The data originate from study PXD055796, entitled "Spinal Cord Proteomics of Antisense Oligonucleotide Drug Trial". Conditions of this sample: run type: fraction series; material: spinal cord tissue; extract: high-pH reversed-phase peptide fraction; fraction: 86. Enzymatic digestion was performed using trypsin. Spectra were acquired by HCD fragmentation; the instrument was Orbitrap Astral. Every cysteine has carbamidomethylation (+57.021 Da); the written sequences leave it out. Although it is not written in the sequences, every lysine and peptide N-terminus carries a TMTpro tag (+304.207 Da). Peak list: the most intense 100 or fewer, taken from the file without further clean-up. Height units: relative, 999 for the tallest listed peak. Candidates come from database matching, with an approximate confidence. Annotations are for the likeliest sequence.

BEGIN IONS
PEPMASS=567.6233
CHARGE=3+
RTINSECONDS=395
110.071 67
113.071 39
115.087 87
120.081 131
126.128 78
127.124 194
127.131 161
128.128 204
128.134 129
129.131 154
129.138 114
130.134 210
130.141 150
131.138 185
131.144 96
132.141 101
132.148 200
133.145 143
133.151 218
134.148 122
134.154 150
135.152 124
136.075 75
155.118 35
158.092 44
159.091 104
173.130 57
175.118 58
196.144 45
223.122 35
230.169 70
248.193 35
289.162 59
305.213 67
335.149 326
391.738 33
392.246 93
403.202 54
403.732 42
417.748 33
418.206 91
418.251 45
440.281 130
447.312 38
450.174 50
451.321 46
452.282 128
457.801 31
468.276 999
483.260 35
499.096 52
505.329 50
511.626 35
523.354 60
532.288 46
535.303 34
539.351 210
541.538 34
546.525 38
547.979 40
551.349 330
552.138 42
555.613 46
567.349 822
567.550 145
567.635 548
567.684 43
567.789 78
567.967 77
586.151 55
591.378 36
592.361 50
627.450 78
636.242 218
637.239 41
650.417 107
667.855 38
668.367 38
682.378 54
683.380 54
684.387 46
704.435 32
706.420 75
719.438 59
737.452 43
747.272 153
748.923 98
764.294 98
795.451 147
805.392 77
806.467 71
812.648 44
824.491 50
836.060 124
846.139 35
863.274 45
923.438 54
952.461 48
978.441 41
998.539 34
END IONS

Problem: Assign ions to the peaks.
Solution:
immonium F	120.081
tag reporter	126.128
tag reporter	127.124
tag reporter	127.131
tag reporter	128.128
tag reporter	128.134
tag reporter	129.131
tag reporter	129.138
tag reporter	130.134
tag reporter	130.141
tag reporter	131.138
tag reporter	131.144
tag reporter	132.141
tag reporter	132.148
tag reporter	133.145
tag reporter	133.151
tag reporter	134.148
tag reporter	134.154
tag reporter	135.152
y1-NH3	158.092
y1	175.118
intact tag	305.213
y2	335.149
y3	450.174
b1	452.282
a2	523.354
b2	551.349
y5	636.242
y5 M+1	637.239
b3	650.417
b4-H2O	719.438
b4	737.452
y6-NH3	747.272
y6	764.294
b5-H2O	806.467
b5	824.491

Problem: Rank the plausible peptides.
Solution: FVVSSLQGEDCR - 99%

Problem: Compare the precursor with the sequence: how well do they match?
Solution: The error is -2.5 ppm, given a calculated m/z of 567.6247.

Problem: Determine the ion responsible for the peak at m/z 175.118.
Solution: The annotation at m/z 175.118 is y1, which stands for the last residue (R), charge 1+.

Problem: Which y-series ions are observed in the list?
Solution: y1, y2, y3, y5 and y6.

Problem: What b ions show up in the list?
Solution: b1, b2, b3, b4 and b5.